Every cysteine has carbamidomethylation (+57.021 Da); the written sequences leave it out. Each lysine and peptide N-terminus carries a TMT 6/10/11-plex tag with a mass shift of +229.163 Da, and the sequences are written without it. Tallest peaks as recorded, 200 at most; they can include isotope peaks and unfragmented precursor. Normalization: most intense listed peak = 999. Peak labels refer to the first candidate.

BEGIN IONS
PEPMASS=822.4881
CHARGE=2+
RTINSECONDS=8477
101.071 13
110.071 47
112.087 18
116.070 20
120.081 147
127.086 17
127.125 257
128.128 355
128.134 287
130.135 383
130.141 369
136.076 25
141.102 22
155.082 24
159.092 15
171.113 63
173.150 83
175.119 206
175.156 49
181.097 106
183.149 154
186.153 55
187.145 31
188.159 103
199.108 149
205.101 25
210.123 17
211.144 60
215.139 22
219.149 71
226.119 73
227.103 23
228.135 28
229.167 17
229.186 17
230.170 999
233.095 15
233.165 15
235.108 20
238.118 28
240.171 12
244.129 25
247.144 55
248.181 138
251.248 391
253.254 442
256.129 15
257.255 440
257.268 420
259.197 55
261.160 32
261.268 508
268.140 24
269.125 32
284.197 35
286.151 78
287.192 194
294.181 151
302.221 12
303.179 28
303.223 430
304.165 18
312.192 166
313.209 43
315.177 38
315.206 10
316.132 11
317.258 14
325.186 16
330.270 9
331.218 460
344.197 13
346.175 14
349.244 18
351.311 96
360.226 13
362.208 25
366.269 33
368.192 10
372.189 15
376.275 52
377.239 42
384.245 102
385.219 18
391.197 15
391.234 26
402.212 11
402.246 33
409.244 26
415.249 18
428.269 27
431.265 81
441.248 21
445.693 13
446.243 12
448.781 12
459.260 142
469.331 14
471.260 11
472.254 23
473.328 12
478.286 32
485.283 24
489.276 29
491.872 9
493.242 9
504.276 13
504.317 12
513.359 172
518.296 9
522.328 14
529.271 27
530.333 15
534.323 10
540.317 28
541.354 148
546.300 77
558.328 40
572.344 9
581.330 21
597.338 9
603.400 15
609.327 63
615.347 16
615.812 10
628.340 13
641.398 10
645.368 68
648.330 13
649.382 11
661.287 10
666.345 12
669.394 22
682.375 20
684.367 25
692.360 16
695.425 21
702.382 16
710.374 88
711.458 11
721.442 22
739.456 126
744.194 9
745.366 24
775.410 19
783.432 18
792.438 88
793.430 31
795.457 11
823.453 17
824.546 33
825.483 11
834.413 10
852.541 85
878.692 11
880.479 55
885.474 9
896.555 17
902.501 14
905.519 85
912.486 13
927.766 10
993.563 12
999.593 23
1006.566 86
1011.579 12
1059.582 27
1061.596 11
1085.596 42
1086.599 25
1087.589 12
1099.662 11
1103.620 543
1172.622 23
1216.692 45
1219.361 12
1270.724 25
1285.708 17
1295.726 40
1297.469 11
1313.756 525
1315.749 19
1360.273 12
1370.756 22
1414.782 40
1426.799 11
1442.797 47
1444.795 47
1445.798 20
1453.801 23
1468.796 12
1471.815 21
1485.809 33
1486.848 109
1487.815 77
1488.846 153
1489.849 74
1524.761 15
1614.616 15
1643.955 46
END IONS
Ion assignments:
101.071: imm(Q)
112.087: imm(R-17)
120.081: imm(F)
127.125: reporter
128.128: reporter
128.134: reporter
130.135: reporter
130.141: reporter
175.119: y1
226.119: int. VGS-18
230.170: tag ion
244.129: int. VGS
286.151: y2-17
294.181: int. IPT-18
303.179: y2
303.223: a1
304.165: int. FVG
312.192: int. IPT
331.218: b1
344.197: int. TIF-18
360.226: int. IFV
362.208: int. TIF
372.189: int. GSVQ
385.219: y3-17
391.197: int. FVGS
402.246: y3
409.244: int. PIPT
428.269: b2
459.260: int. PTIF
472.254: y4-17
489.276: y4
513.359: a3
522.328: int. PIPTI
529.271: y5-17
541.354: b3
546.300: y5
558.328: int. PTIFV
615.347: int. PTIFVG
628.340: y6-17
645.368: y6
669.394: int. PIPTIF
711.458: a5
721.442: b5-18
739.456: b5
775.410: y7-17
792.438: y7
824.546: a6
852.541: b6
905.519: y8
1006.566: y9
1085.596: y10-18
1086.599: y10-18 13C
1103.620: y10
1216.692: y11
1313.756: y12
Best candidate: TPIPTIFVGSVQR
Est. probability: 99%
Precursor error: +0.4 ppm | Share of listed intensity explained: 52% | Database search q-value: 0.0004 | Order not shown by the fragments: none

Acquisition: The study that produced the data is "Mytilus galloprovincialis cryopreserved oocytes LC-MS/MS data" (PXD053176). Biological source: Mytilus galloprovincialis. Experimental condition: material: oocytes; multiplexed conditions: seawater control, DMSO 1.5 M, ethylene glycol 1.5 M, each cryoprotectant with flash freezing or monitored slow freezing; fraction: 8. Proteolysis was carried out with trypsin. The spectra were recorded on LTQ Orbitrap Elite.